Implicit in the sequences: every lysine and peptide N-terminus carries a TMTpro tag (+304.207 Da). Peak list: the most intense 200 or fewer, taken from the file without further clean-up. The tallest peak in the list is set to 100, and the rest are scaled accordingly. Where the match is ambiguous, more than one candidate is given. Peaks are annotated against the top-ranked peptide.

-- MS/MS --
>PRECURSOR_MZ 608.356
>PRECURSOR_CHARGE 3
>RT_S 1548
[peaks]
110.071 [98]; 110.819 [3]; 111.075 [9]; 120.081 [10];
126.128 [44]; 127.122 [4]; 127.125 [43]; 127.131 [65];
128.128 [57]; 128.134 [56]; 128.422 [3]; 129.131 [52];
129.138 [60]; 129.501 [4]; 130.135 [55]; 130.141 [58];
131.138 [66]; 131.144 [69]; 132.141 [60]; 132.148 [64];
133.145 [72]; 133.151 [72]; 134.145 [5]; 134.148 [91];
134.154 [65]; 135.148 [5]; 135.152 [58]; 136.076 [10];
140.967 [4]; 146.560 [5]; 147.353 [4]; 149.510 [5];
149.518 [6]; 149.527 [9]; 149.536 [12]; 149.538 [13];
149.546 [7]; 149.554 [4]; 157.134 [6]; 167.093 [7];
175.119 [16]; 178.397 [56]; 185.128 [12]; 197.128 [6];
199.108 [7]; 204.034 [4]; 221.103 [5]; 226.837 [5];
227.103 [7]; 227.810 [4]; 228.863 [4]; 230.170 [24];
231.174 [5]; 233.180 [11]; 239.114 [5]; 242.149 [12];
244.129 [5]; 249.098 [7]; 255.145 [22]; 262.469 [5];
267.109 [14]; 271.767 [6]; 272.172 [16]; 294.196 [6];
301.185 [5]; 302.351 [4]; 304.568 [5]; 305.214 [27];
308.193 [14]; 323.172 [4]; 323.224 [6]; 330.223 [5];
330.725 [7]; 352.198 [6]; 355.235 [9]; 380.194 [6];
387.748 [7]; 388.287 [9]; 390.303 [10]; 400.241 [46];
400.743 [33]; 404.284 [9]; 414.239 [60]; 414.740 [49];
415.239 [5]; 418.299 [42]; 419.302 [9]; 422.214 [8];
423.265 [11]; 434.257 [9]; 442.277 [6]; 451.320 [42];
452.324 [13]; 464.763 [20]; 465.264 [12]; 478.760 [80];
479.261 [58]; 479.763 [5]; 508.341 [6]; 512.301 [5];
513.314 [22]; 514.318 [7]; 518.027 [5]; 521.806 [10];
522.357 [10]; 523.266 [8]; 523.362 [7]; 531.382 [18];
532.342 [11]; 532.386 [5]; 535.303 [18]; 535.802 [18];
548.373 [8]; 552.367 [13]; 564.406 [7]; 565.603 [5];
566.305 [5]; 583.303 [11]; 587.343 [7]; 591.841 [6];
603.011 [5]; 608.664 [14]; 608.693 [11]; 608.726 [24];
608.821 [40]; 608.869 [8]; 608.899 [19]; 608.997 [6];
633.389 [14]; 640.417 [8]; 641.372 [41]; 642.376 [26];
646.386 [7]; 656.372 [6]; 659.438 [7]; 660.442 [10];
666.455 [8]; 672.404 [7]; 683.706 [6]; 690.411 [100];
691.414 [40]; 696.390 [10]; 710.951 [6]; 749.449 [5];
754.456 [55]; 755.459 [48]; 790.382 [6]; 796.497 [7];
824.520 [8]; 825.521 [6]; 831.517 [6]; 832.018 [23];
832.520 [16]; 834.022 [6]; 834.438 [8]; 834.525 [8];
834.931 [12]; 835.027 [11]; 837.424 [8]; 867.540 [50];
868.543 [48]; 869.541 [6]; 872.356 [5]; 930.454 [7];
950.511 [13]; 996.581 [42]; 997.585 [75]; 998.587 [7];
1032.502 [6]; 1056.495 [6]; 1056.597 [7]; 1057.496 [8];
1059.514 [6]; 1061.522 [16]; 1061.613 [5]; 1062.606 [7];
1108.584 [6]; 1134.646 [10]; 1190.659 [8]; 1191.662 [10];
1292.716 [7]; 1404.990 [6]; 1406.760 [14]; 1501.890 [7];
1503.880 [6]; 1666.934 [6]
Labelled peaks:
- y1, 175.119
- y2, 272.172
- y4, 513.314
- y5, 641.372
- y6, 754.456
- y7, 867.540
- y8, 996.581
- y10, 1190.659
- b1, 418.299
- b2, 532.342
- b3, 633.389
- b4, 690.411
- b5++, 414.239
- b6++, 478.760
- b7++, 535.303
- b8++, 591.841
- y2-NH3, 255.145
- b4-H2O, 672.404
- a1, 390.303
- internal HE-CO, 239.114
- internal LQ, 242.149
- internal HE-H2O, 249.098
- internal HE, 267.109
- internal ILQ, 355.235
- internal HEI, 380.194
- H immonium, 110.071
- tag ion, 305.214
- reporter ion, 126.128
- reporter ion, 127.122
- reporter ion, 127.125
- reporter ion, 127.131
- reporter ion, 128.128
- reporter ion, 128.134
- reporter ion, 129.131
- reporter ion, 129.138
- reporter ion, 130.135
- reporter ion, 130.141
- reporter ion, 131.138
- reporter ion, 131.144
- reporter ion, 132.141
- reporter ion, 132.148
- reporter ion, 133.145
- reporter ion, 133.151
- reporter ion, 134.145
- reporter ion, 134.148
- reporter ion, 134.154
- reporter ion, 135.148
- reporter ion, 135.152
- H immonium M+1, 111.075
- b5++ M+1, 414.740
- b5++ M+2, 415.239
- b1 M+1, 419.302
- b6++ M+1, 479.261
- b6++ M+2, 479.763
- y4 M+1, 514.318
- b7++ M+1, 535.802
- y5 M+1, 642.376
- b4 M+1, 691.414
- y6 M+1, 755.459
- y7 M+1, 868.543
- y7 M+2, 869.541
- y10 M+1, 1191.662
Candidate peptides:
1. LNTGHEILQIQPR, probability 0.99
Mods: only the fixed ones
Chemical formula: C74[13C]7H136N22[15N]2O23
Share of listed intensity explained: 64%
Bond coverage: 11 of 12
Protein: Carnitine O-acetyltransferase YAT2 (YAT2, P40017)
Position in protein: 846-858
Observed mass: 1822.046 Da
Residues the ladder does not order: I10-Q11

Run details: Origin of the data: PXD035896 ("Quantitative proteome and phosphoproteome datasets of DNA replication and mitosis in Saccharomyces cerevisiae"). Source organism: Saccharomyces cerevisiae. The peptides come from proteins digested with trypsin. Fragmentation by HCD.